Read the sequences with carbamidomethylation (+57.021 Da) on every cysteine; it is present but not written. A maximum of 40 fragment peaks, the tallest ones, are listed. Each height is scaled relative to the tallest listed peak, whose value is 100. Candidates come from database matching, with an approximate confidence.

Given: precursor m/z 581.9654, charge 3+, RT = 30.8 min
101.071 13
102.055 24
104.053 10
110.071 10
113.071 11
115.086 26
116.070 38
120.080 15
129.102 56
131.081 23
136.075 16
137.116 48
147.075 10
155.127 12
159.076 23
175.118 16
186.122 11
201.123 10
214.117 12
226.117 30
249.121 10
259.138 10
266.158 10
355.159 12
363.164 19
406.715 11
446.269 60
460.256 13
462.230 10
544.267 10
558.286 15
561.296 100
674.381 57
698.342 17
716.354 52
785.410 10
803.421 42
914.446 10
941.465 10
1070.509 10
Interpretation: GTGTKVGDPQELN[Deamidated]GITR 90%
Mods: deamidation on N13 | Mass error: -3.2 ppm | Explained intensity: 62% | Backbone bonds with an ion: 7 of 16 | Protein: Fatty acid synthase (FASN, P49327) | Position in protein: 294-310 | Protein's organism: Homo sapiens | Precursor neutral mass: 1742.874 Da
Annotation: y1 175.118, y4 446.269, y5 561.296, y6 674.381, y7 803.421, b2 159.076, b8 716.354, b10 941.465, b11 1070.509, y2-NH3 259.138, y3-H2O++ 186.122, y5-NH3 544.267, y7-H2O 785.410, y8-NH3 914.446, b5-H2O++ 214.117, b8-H2O 698.342, b10-H2O++ 462.230, a2 131.081, PQ internal 226.117, PQE internal 355.159, immonium Q 101.071, immonium E 102.055

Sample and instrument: The sample was prepared from Homo sapiens. Conditions of this sample: material: cell lysate; method: SILAC, Q Exactive; silac pair: MCF-10A vs MCF-7. MS/MS fragmentation: HCD.